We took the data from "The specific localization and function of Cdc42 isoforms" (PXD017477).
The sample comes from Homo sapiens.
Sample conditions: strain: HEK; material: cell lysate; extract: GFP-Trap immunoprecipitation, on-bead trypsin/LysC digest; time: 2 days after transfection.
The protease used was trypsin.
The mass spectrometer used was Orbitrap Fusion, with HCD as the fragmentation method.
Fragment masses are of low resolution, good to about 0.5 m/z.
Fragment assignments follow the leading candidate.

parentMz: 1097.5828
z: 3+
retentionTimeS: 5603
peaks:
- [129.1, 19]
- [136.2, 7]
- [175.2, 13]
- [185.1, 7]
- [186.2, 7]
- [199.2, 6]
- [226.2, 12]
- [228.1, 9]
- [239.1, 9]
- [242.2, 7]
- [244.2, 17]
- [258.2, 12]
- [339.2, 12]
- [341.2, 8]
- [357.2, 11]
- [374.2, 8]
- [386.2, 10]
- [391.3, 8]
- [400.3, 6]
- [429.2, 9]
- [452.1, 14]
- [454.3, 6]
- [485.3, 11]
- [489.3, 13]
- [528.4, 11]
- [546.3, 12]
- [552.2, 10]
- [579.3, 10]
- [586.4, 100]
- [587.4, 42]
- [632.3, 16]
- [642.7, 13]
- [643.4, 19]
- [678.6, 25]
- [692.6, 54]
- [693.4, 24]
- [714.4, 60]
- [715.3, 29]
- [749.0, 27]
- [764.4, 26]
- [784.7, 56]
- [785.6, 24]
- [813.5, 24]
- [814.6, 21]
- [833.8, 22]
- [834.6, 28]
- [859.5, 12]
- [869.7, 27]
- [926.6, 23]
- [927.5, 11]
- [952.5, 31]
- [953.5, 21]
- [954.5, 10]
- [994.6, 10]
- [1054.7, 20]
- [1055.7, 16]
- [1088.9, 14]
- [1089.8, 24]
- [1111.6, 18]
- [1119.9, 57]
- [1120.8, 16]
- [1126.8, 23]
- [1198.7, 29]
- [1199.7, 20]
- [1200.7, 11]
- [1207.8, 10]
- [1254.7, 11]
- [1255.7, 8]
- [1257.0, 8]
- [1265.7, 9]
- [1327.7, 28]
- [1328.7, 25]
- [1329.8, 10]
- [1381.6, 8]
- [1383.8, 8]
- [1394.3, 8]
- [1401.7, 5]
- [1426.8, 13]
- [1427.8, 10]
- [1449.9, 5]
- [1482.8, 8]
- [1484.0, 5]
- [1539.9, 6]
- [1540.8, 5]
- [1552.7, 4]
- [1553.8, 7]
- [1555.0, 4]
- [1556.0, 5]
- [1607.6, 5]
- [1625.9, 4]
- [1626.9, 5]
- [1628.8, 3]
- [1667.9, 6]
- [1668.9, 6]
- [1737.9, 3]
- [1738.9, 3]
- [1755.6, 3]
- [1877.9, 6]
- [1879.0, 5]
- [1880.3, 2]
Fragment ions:
ion	m/z
Y immonium	136.2
a2	199.2
y2-H2O	228.1
y3-NH3	357.2
y3	374.2
y4	489.3
b9(2+)	528.4
b11(2+)	642.7
b12(2+)	692.6
b13(2+)	749.0
y6	764.4
b14(2+)	784.7
b15(2+)	833.8
b7	859.5
b16(2+)	869.7
b22-H2O(2+)	1198.7
b22(2+) or y22-H2O(2+)	1207.8
y11	1381.6
b12	1383.8
b25(2+)	1401.7
y12	1482.8
y12+i	1484.0
y13	1553.8
y13+i	1555.0
b16	1737.9
b16+i	1738.9
Top candidate: ILHTAWHPVDNVIAVAATNNLYIFQDKIN
ID confidence: 99%
Calculated mass: 3289.7248 Da
Source protein: Serine/threonine-protein phosphatase 2A 55 kDa regulatory subunit B delta isoform (PPP2R2D, Q66LE6)
Protein positions: 425-453